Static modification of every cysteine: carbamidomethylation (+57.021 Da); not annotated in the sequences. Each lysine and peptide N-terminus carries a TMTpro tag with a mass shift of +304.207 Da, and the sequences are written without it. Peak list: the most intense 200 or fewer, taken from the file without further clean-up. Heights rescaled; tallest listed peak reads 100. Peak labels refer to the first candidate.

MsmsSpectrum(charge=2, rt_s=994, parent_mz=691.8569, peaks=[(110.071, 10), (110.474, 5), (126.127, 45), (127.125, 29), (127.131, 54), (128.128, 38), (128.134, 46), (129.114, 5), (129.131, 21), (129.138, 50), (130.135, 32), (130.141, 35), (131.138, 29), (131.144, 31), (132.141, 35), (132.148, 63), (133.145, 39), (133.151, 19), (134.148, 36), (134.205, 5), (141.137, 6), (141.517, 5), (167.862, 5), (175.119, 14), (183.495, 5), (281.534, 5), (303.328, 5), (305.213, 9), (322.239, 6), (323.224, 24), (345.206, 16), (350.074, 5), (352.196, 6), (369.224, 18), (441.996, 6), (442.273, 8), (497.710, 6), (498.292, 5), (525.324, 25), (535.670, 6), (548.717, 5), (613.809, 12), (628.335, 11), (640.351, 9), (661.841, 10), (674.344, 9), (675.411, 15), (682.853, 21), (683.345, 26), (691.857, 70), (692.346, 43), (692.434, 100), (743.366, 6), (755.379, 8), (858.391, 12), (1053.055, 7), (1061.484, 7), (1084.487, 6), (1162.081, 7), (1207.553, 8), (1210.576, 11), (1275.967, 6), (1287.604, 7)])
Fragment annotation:
175.119 y1
369.224 y3
525.324 y4
640.351 y5
755.379 y6
442.273 b1
628.335 b3
743.366 b4
858.391 b5
352.196 y3-NH3
682.853 parent-H2O++
683.345 parent-NH3++
691.857 parent++
110.071 imm(H)
129.114 imm(R)
305.213 tag ion
126.127 reporter ion
127.125 reporter ion
127.131 reporter ion
128.128 reporter ion
128.134 reporter ion
129.131 reporter ion
129.138 reporter ion
130.135 reporter ion
130.141 reporter ion
131.138 reporter ion
131.144 reporter ion
132.141 reporter ion
132.148 reporter ion
133.145 reporter ion
133.151 reporter ion
134.148 reporter ion
Ranking:
- HADDDRPPR (prob. 0.99)
Modified residues: only the fixed ones; Molecular formula: C51[13C]7H92N18[15N]2O19; Mass error: -2.2 ppm; Share of listed intensity explained: 70%; Stretches of unproven order: A2-D3

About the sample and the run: Organism: Homo sapiens. Digest: trypsin. The measurements used Orbitrap Exploris 480 as the mass spectrometer and HCD for fragmentation.